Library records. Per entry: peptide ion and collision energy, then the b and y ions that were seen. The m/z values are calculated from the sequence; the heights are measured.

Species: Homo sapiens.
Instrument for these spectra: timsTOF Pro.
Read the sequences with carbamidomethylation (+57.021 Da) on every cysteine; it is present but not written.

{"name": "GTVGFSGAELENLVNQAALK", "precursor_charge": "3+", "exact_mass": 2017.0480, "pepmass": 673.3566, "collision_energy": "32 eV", "mz_values": [331.234, 402.271, 530.330, 644.373, 743.441, 806.368, 852.452, 856.525, 919.452, 970.568, 1048.495, 1212.695, 1275.622], "intensity_values": [734, 718, 258, 734, 999, 453, 421, 780, 343, 421, 78, 562, 219], "ion": ["y3", "y4", "y5", "y6", "y7", "b9", "y16(2+)", "y8", "b10", "y9", "b11", "y11", "b13"]}

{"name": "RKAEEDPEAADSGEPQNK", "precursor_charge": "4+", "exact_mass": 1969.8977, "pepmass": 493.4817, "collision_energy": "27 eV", "mz_values": [261.156, 365.180, 389.214, 413.706, 437.699, 478.228, 485.283, 486.267, 513.746, 573.257, 606.778, 614.326, 615.310, 672.331, 678.805, 729.353, 759.363, 808.340, 874.390, 945.427, 955.448, 1026.485], "intensity_values": [734, 443, 344, 999, 688, 596, 522, 900, 450, 318, 370, 390, 423, 271, 496, 430, 622, 437, 648, 284, 364, 390], "ion": ["y2", "b6(2+)", "y3", "b7(2+)", "y8(2+)", "b8(2+)", "b4", "y4", "b9(2+)", "y11(2+)", "b11(2+)", "b5", "y5", "y6", "b13(2+)", "b6", "y7", "y15(2+)", "y8", "y9", "b8", "b9"]}

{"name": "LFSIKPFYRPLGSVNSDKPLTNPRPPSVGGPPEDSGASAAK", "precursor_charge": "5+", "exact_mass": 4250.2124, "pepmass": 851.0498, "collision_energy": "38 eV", "mz_values": [261.160, 348.192, 376.219, 515.246, 591.310, 625.358, 706.337, 803.461, 835.379, 860.483, 932.432, 945.969, 961.512, 996.493, 996.555, 1025.560, 1029.485, 1053.035, 1074.086, 1086.506, 1101.561, 1223.122], "intensity_values": [806, 979, 493, 513, 999, 853, 366, 539, 246, 460, 480, 460, 366, 613, 306, 573, 67, 480, 706, 346, 619, 626], "ion": ["b2", "b3", "y4", "y11(2+)", "y7", "b10(2+)", "y8", "b14(2+)", "y9", "b15(2+)", "y10", "y20(2+)", "b17(2+)", "y21(2+)", "b8", "b18(2+)", "y11", "y22(2+)", "b19(2+)", "y12", "y23(2+)", "y25(2+)"]}

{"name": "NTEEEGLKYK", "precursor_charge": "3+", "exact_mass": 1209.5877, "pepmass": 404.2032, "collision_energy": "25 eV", "mz_values": [310.176, 433.735, 438.271, 498.256, 551.355, 608.377, 737.419, 866.462, 995.504], "intensity_values": [663, 738, 492, 999, 589, 939, 597, 410, 253], "ion": ["y2", "y7(2+)", "y3", "y8(2+)", "y4", "y5", "y6", "y7", "y8"]}

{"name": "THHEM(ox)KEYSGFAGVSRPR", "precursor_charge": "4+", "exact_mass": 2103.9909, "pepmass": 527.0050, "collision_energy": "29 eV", "mz_values": [239.114, 272.172, 371.720, 376.173, 390.677, 428.273, 455.198, 473.764, 505.215, 517.281, 598.812, 614.373, 663.333, 671.395, 727.381, 742.432, 865.420, 889.500, 1033.554], "intensity_values": [239, 506, 554, 638, 356, 211, 446, 394, 314, 999, 464, 319, 300, 192, 441, 230, 431, 42, 286], "ion": ["b2", "y2", "y7(2+)", "b3", "b6(2+)", "y3", "b7(2+)", "y9(2+)", "b4", "y10(2+)", "y11(2+)", "y5", "y12(2+)", "y6", "y13(2+)", "y7", "y15(2+)", "y8", "y10"]}

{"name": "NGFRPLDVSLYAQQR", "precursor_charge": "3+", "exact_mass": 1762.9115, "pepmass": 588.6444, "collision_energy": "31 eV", "mz_values": [303.178, 319.140, 333.172, 389.714, 400.706, 431.236, 433.230, 450.240, 475.241, 493.756, 502.273, 572.294, 665.337, 667.349, 685.378, 778.421, 796.931, 800.405, 825.442, 865.453, 899.473, 964.521, 986.505, 1079.548, 1099.589], "intensity_values": [105, 70, 71, 90, 92, 110, 87, 95, 211, 92, 682, 55, 999, 85, 42, 271, 56, 496, 59, 243, 173, 64, 86, 36, 28], "ion": ["y2", "b3", "y5(2+)", "y6(2+)", "b7(2+)", "y3", "y7(2+)", "b8(2+)", "b4", "b9(2+)", "y4", "b5", "y5", "b12(2+)", "b6", "y6", "y13(2+)", "b7", "y14(2+)", "y7", "b8", "y8", "b9", "y9", "b10"]}

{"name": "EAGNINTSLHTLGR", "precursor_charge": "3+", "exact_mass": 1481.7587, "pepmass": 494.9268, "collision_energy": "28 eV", "mz_values": [446.272, 499.773, 583.331, 599.278, 641.847, 677.365, 696.415, 783.447, 884.495], "intensity_values": [578, 656, 437, 70, 656, 999, 679, 398, 578], "ion": ["y4", "y9(2+)", "y5", "b6", "y12(2+)", "y13(2+)", "y6", "y7", "y8"]}

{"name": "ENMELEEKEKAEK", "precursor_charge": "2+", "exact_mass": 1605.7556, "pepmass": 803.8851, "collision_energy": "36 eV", "mz_values": [347.193, 475.287, 504.176, 604.330, 861.468, 990.510, 1103.594, 1232.637], "intensity_values": [806, 806, 999, 693, 902, 854, 177, 919], "ion": ["y3", "y4", "b4", "y5", "y7", "y8", "y9", "y10"]}

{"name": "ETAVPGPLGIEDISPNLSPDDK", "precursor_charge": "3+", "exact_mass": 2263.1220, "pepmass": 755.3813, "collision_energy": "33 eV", "mz_values": [231.098, 262.140, 302.135, 377.167, 401.203, 443.219, 474.219, 486.735, 498.256, 543.277, 555.277, 561.251, 652.330, 665.312, 674.336, 765.414, 788.378, 822.436, 885.431, 932.470, 935.520, 972.463, 982.005, 1064.562, 1068.047, 1085.547, 1179.589, 1200.574, 1292.673, 1329.617], "intensity_values": [264, 264, 292, 292, 280, 751, 695, 356, 336, 408, 340, 200, 108, 204, 264, 268, 336, 308, 727, 999, 140, 216, 272, 80, 284, 188, 196, 168, 160, 92], "ion": ["b2", "y2", "b3", "y3", "b4", "y8(2+)", "y4", "y9(2+)", "b5", "y10(2+)", "b6", "y5", "b7", "y12(2+)", "y6", "b8", "y7", "b9", "y8", "y18(2+)", "b10", "y9", "y19(2+)", "b11", "y21(2+)", "y10", "b12", "y11", "b13", "y12"]}

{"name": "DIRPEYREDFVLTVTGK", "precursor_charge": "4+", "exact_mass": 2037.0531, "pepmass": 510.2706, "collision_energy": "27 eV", "mz_values": [305.182, 306.161, 385.219, 404.250, 465.743, 505.298, 530.265, 587.778, 611.315, 618.382, 661.312, 710.846, 767.388, 774.378, 1321.617], "intensity_values": [403, 189, 302, 387, 588, 197, 810, 999, 161, 556, 838, 342, 395, 205, 218], "ion": ["y3", "b5(2+)", "b3", "y4", "b7(2+)", "y5", "b8(2+)", "b9(2+)", "b5", "y6", "b10(2+)", "b11(2+)", "b12(2+)", "b6", "b10"]}

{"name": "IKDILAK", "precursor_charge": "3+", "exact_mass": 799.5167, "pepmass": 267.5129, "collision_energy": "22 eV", "mz_values": [218.150, 242.186, 331.234, 357.213, 444.318, 470.297, 559.345], "intensity_values": [469, 396, 999, 362, 389, 302, 322], "ion": ["y2", "b2", "y3", "b3", "y4", "b4", "y5"]}

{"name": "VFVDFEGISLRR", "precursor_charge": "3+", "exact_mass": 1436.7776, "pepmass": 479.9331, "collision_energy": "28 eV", "mz_values": [247.144, 351.224, 444.304, 461.239, 489.280, 531.336, 546.793, 596.328, 632.340, 644.420, 669.862, 701.442, 830.484, 977.553, 1092.580], "intensity_values": [339, 539, 176, 454, 345, 527, 720, 999, 67, 327, 599, 145, 291, 242, 436], "ion": ["b2", "y6(2+)", "y3", "b4", "y8(2+)", "y4", "y9(2+)", "y10(2+)", "b11(2+)", "y5", "y11(2+)", "y6", "y7", "y8", "y9"]}